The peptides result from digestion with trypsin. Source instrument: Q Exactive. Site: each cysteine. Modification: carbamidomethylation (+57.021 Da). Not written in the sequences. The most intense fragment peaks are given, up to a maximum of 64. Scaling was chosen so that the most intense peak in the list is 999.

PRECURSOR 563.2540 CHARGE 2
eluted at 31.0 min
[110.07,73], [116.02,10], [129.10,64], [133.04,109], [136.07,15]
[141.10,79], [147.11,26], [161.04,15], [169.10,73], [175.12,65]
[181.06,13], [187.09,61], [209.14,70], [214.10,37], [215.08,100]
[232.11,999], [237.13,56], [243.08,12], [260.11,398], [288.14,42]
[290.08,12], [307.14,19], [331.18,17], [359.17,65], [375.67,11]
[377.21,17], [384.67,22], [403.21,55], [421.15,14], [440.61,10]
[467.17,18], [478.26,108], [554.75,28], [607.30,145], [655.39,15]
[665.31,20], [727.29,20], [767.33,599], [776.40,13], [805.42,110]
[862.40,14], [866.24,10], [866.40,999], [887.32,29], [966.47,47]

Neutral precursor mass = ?
Computed: 1124.493 Da. Method: (m/z − 1.00728) × 2.

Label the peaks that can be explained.
a1 133.04, y1 175.12, a2 232.11, b2 260.11, internal-CE 290.08, a3 331.18, b3 359.17, y3 377.21, y4 478.26, y5 607.30, y6 767.33, y7 866.40

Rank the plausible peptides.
{"CVVCETTTR": "99%"}

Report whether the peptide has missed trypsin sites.
No site was missed.

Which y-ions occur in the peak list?
y1, y3, y4, y5, y6 and y7.